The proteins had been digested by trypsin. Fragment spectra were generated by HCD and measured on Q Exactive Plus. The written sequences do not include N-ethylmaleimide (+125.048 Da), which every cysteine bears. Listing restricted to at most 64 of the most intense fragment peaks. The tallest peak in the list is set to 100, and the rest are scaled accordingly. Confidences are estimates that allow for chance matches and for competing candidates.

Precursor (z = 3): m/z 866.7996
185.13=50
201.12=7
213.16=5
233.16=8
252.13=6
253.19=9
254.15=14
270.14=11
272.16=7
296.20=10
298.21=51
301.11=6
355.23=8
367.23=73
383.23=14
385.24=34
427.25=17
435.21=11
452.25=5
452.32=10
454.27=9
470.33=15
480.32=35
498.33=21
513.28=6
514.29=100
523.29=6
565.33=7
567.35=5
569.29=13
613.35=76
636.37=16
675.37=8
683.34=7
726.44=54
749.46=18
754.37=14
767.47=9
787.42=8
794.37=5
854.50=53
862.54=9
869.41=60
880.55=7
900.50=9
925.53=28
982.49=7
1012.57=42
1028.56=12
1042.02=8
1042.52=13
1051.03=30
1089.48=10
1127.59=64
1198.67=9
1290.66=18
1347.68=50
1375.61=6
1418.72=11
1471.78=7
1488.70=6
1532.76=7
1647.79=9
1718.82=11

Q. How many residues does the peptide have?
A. It has 25 residues.

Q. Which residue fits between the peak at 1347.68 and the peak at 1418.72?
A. A difference of 71.04 is observed; it matches alanine (A), residue mass 71.04.

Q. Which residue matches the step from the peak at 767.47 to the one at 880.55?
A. They sit 113.08 apart, and that matches leucine or isoleucine (L/I) (residue mass 113.08).

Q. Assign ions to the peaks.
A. y3 +ELR(+10.01) 427.25 | y4 +S 514.29 | y5 +V 613.35 | y6 +L 726.44 | y7 +Q 854.50 | y8 +A 925.53 | y9 +S 1012.57 | y10 +D 1127.59 | y11 +Y 1290.66 | y12 +G 1347.68 | y13 +A 1418.72 | y14 +N 1532.76 | y15 +D 1647.79 | y16 +A 1718.82 | y20++ 1051.03 | b2 +AL 185.13 | b3 +L 298.21 | b4 +S 385.24 | b5 +L 498.33 | b8 +PTA 767.47 | b9 +I 880.55 | b15 1471.78 | y8-H2O++ 454.27 | y20-H2O++ 1042.02 | y20-NH3++ 1042.52 | b4-H2O 367.23 | b5-H2O 480.32 | b8-H2O 749.46 | b9-H2O 862.54 | a5 470.33 | internal LS 201.12 | internal LV 213.16 | internal PTA-H2O 252.13 | internal PTA 270.14 | internal ADN 301.11 | internal LPTA 383.23 | internal PTAIAD 569.29

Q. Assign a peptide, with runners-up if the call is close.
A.
#1 ALLSLPTAIADNAGYDSAQLVSELR(+10.01)	99%

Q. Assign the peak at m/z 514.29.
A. m/z: 514.29 | Ion: y4 | Description: the last 4 residues (SELR), charge 1+

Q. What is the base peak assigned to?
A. The peak at m/z 514.29 is the ion y4, which here means the last 4 residues (SELR), charge 1+.

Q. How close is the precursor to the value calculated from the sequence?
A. The computed m/z is 866.7931; the error is therefore +7.4 ppm.

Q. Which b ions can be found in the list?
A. b2, b3, b4, b5, b8, b9 and b15.